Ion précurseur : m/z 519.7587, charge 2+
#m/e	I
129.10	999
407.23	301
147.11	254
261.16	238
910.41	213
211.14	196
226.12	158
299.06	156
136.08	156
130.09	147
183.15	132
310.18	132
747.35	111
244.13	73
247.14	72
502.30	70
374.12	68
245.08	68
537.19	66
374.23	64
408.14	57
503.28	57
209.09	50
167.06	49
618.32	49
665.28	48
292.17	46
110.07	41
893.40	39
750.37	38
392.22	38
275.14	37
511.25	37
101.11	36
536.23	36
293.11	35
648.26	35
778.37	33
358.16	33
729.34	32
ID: KYEDEINK [almost certain, 99%]
Chemical formula: C45H71N11O17
Calculated mass: 1037.5029 Da
Cleavages seen: 7 of 7
Observed mass: 1037.503 Da
Peak annotations:
- y(1), 147.11
- y(4), 503.28
- y(5), 618.32
- y(6), 747.35
- y(7), 910.41
- b(2), 292.17
- b(4), 536.23
- b(5), 665.28
- b(6), 778.37
- y(1)-H2O, 129.10
- y(1)-NH3, 130.09
- y(2)-NH3, 244.13
- y(6)-H2O, 729.34
- y(7)-NH3, 893.40
- b(2)-NH3, 275.14
- b(5)-NH3, 648.26
- a(1), 101.11
- a(6), 750.37
- p-NH3++, 511.25
- internal-DEI, 358.16
- internal-EDE, 374.12
- internal-YED, 408.14
- Imm-Y, 136.08

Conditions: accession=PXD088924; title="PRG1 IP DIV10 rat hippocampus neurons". The sample comes from Rattus norvegicus. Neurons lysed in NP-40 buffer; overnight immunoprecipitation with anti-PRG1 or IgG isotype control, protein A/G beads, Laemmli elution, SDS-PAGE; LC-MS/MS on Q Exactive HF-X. Experimental condition: material: primary hippocampal neurons, immunoprecipitate; time: 10 days in vitro. Cleavage enzyme: trypsin. Acquired on Q Exactive HF-X. Fragment m/z values are singly charged equivalents where a charge could be assigned, and as recorded otherwise.